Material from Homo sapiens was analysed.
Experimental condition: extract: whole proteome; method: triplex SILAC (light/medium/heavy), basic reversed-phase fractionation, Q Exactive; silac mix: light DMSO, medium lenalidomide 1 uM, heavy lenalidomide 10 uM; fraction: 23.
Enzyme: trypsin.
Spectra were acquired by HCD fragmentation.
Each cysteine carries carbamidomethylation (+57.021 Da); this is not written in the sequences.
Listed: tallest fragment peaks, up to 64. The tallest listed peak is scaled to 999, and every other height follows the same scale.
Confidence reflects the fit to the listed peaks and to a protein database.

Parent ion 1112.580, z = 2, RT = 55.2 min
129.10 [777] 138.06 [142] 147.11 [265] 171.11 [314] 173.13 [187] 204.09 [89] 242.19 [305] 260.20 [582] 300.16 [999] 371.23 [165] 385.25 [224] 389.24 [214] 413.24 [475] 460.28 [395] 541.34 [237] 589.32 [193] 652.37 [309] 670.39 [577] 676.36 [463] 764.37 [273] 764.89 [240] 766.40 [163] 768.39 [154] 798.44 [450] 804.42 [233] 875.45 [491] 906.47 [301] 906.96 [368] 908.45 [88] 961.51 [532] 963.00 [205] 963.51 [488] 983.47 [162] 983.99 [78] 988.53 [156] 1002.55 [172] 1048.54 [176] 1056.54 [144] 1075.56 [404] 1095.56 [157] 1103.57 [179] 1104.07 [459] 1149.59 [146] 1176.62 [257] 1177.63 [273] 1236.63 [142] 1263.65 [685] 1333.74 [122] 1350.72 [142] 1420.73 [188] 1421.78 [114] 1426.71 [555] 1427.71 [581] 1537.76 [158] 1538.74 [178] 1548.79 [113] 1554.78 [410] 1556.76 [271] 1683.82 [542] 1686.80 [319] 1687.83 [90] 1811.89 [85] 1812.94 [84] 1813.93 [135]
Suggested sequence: LGELKEQYSTSLAQSEAELK
Certainty: 0.99
Chemical formula: C96H158N24O36; Share of listed intensity explained: 78%; Protein match: Microtubule-actin cross-linking factor 1, isoforms 1/2/3/4/5 (MACF1, Q9UPN3); Protein positions: 3856-3875; Species: Homo sapiens; Measured neutral mass: 2223.145 Da
Interpreted peaks:
129.10	y1-18
147.11	y1
171.11	b2
242.19	y2-18
260.20	y2
300.16	b3
371.23	y3-18
385.25	a4
389.24	y3
413.24	b4
460.28	y4
541.34	b5
589.32	y5
652.37	b6-18
670.39	b6
676.36	y6
766.40	b14-17^2
798.44	b7
804.42	y7
875.45	y8
906.47	y16^2
906.96	y16^2+i
961.51	b8
963.00	y17^2
988.53	y9
1048.54	b9
1075.56	y10
1103.57	precursor-18^2
1104.07	precursor-17^2
1149.59	b10
1176.62	y11
1236.63	b11
1263.65	y12
1420.73	b13
1426.71	y13
1427.71	y13+i
1537.76	y14-17
1548.79	b14
1554.78	y14
1683.82	y15
1811.89	y16